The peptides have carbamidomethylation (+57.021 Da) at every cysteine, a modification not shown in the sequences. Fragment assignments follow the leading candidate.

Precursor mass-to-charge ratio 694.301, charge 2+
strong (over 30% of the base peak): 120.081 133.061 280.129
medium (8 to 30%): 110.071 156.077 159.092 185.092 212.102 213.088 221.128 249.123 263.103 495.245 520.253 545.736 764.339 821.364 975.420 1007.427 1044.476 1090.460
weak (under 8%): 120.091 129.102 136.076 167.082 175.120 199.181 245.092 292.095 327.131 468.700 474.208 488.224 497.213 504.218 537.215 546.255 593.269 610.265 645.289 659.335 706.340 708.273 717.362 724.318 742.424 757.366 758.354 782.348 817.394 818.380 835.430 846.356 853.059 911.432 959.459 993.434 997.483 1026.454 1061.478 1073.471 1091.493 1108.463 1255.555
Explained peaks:
mz,ion
120.08,F immonium
133.06,y1+
280.13,y2+
1090.46,b10-H2O+
185.09,a2+
221.13,internal TF-CO
545.74,b10-H2O++
263.10,y2-NH3+
213.09,b2+
821.36,b7+
1007.43,b9+
1044.48,b10-CH4SO+
110.07,H immonium
212.10,internal PN
249.12,internal TF
504.22,b9++
708.27,b6+
610.27,internal PM(+15.99)HID
1108.46,b10+
468.70,b8++
997.48,y9-CH4SO+
706.34,internal PNPM(+15.99)HI
757.37,b7-CH4SO+
1255.56,b11+
1061.48,y9+
474.21,y8-NH3++
817.39,y7+
327.13,b3+
Sequences that fit:
  DPNPM(+15.99)HIDATFN (prob. 0.65)
  DPNP(+15.99)MHIDATFN (prob. 0.30)
Same sequence; the site is what is uncertain.
Protein's organism: Homo sapiens | Observed mass: 1386.587 Da

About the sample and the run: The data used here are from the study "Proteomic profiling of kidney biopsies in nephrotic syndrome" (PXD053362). Species sampled: Homo sapiens. Sample details: material: laser-microdissected kidney biopsy tissue (FFPE); clinical group: idiopathic nephrotic syndrome. Protease: trypsin. The measurements used Orbitrap Exploris 480 as the mass spectrometer and HCD for fragmentation.